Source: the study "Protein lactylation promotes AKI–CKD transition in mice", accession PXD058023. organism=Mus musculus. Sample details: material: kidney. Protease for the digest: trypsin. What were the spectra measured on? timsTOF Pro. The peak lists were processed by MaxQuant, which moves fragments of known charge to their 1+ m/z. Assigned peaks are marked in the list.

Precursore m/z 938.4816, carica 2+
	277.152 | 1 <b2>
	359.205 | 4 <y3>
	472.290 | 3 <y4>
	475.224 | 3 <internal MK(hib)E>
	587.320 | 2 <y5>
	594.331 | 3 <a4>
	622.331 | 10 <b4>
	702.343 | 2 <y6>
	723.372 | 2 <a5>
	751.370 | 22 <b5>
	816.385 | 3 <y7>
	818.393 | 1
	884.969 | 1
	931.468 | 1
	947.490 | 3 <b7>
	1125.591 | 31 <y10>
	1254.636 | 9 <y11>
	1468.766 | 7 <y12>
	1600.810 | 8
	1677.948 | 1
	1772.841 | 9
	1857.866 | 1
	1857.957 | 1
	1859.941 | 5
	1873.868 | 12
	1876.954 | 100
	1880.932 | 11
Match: YLMK(hib)EPVLNDDLPSR, strong, 90%
Chemical formula: C83H134N20O27S
Error: +2.0 ppm
Cleavages seen: 10 of 14
Observed mass: 1874.949 Da
Order not fixed by the main ion series: Y1-L2, P6-V7, P13-R15